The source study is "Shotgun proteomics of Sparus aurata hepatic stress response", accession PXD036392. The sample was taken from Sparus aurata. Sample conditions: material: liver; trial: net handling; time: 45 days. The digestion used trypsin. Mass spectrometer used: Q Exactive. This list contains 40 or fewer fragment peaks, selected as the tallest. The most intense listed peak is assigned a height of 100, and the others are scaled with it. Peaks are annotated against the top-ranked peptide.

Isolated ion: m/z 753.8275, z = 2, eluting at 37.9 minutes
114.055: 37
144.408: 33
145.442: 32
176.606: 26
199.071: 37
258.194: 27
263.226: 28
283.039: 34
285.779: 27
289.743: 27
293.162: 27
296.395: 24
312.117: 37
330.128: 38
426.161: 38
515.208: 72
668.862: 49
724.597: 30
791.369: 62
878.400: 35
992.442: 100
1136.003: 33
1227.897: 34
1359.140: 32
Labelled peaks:
m/z 114.055: b1
m/z 312.117: b3-H2O
m/z 330.128: b3
m/z 426.161: b4-H2O
m/z 515.208: b5
m/z 791.369: y7
m/z 878.400: y8
m/z 992.442: y10
Peptide: [+42.0106]-ADTNAGGSGANC[+57.0215]LEK
How sure: 90%
Modified residues: acetylation on the N-terminus and carbamidomethylation on C12 | Formula: C58H95N19O26S | Theoretical neutral mass: 1505.6416 Da | Backbone bonds with an ion: 5 of 14 | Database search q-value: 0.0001 | Protein's organism: Sparus aurata | Precursor neutral mass: 1505.640 Da